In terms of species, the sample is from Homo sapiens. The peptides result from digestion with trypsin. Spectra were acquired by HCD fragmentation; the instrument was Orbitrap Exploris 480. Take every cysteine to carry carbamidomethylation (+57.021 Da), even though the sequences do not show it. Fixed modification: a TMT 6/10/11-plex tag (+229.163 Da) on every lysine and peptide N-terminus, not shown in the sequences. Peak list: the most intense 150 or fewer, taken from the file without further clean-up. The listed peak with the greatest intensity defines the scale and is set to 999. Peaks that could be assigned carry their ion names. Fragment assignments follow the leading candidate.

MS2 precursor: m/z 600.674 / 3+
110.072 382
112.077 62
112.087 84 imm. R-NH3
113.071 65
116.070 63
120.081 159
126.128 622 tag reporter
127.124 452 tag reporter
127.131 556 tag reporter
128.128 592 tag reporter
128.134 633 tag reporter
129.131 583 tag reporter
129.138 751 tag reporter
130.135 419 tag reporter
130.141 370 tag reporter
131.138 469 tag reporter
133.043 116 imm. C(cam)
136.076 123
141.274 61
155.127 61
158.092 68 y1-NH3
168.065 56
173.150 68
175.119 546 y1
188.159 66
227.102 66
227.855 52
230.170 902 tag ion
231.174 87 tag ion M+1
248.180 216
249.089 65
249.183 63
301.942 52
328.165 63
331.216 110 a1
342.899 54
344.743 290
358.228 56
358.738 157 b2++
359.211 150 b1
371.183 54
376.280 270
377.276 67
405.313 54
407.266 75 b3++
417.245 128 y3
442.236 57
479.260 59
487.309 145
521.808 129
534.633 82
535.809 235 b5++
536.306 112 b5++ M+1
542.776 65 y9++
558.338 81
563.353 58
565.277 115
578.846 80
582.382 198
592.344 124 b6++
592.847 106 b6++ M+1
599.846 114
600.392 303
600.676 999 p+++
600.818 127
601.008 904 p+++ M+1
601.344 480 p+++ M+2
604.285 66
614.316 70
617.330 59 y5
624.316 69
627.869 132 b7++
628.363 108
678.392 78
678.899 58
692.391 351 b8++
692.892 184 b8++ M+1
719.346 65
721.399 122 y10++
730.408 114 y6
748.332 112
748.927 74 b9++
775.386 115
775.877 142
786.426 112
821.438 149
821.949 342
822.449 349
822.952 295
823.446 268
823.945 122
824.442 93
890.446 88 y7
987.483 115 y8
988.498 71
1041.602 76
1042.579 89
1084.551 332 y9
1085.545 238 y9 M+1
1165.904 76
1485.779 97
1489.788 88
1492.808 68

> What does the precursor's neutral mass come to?
Multiplying (m/z − 1.00728) by 3 gives a neutral mass of 1799.000 Da.

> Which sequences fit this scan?
EKPPCLAELER 99%

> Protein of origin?
Testican-2 (SPOCK2, Q92563), residues 309 to 319.

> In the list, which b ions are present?
b1, b2, b3, b5, b6, b7, b8 and b9.

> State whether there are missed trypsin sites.
Zero missed sites.

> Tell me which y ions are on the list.
y1, y3, y5, y6, y7, y8, y9 and y10.